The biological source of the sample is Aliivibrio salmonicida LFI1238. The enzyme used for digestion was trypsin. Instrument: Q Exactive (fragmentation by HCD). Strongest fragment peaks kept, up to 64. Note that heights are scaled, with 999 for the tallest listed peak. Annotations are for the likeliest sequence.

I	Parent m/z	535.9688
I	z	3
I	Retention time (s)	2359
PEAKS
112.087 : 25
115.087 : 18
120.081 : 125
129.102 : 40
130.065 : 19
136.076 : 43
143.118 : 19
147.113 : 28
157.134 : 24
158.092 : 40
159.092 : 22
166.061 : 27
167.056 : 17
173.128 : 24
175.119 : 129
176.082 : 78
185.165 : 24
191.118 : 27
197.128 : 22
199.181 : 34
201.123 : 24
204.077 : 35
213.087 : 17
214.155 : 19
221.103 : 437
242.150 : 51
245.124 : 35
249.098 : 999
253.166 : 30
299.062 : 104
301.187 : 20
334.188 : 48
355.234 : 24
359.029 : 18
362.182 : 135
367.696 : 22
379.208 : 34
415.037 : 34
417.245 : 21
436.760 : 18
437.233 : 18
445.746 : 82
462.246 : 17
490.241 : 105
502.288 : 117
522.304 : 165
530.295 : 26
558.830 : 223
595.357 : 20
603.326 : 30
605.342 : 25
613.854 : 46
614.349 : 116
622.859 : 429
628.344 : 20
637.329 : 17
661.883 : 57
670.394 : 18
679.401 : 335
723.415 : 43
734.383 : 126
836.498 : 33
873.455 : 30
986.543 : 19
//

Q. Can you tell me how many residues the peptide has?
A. The peptide is 13 residues long.

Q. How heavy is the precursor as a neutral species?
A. The expression (m/z − 1.00728) × 3 evaluates to 1604.885 Da.

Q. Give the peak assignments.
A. 112.087 imm R-NH3, 120.081 imm F, 158.092 y1-NH3, 173.128 internal LS-CO, 175.119 y1, 201.123 internal LS, 213.087 internal PD, 214.155 internal IQ-CO, 221.103 a2, 242.150 internal IQ, 245.124 y2-NH3, 249.098 b2, 334.188 a3, 355.234 internal IQL, 362.182 b3, 367.696 y6++, 379.208 internal HIQ, 436.760 b7++, 437.233 y7-NH3++, 445.746 y7++, 462.246 a4, 490.241 b4, 502.288 y8++, 522.304 y4, 530.295 precursor-NH3+++, 558.830 y9++, 603.326 b5, 613.854 y10-H2O++, 614.349 y10-NH3++, 622.859 y10++, 637.329 y5, 670.394 y11-H2O++, 679.401 y11++, 734.383 y6, 873.455 y7-NH3, 986.543 y8-NH3

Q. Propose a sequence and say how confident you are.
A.
1. [Gln->pyro-Glu]-QHIQLIRPDFLSR | confident, 99%

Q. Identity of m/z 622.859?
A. It is y10++ at m/z 622.859: the last 10 residues (QLIRPDFLSR), charge 2+.

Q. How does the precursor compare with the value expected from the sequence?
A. Using the theoretical m/z of 535.9668, one obtains an error of +3.6 ppm.

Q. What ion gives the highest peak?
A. The peak at m/z 249.098 is b2: the first 2 residues (QH), charge 1+.